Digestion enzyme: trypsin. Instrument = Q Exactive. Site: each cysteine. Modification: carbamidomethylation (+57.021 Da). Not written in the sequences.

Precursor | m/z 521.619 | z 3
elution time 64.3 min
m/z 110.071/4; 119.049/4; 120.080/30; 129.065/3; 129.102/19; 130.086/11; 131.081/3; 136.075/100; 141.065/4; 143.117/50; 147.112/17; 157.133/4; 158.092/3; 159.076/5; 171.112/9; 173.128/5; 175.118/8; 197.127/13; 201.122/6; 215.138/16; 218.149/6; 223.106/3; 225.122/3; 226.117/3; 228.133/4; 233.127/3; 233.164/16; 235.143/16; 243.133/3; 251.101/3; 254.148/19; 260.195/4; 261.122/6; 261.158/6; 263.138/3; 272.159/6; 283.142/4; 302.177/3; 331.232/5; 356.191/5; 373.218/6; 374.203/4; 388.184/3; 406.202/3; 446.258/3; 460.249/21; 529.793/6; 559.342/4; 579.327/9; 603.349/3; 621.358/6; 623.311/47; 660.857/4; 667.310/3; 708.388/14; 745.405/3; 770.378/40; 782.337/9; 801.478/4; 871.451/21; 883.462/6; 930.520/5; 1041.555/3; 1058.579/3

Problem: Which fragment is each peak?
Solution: 129.102 is y1-H2O, 130.086 is y1-NH3, 136.075 is imm Y, 147.112 is y1, 201.122 is y2-NH3, 215.138 is a2, 218.149 is y2, 225.122 is b2-H2O, 243.133 is b2, 331.232 is y3, 388.184 is b3-H2O, 446.258 is y4, 529.793 is y9²⁺, 559.342 is y5, 579.327 is y10²⁺, 660.857 is y11²⁺, 708.388 is y12-H2O²⁺, 801.478 is y7, 930.520 is y8, 1041.555 is y9-NH3, 1058.579 is y9

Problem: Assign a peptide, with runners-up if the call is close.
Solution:
1. ELYVQENKLDLAK (confident)
Likely co-fragmented peptide: ASLFYSPTR (2+), giving 159.076 is b2, 175.118 is y1, 272.159 is b3, 373.218 is y3, 460.249 is y4, 623.311 is y5, 770.378 is y6, 883.462 is y7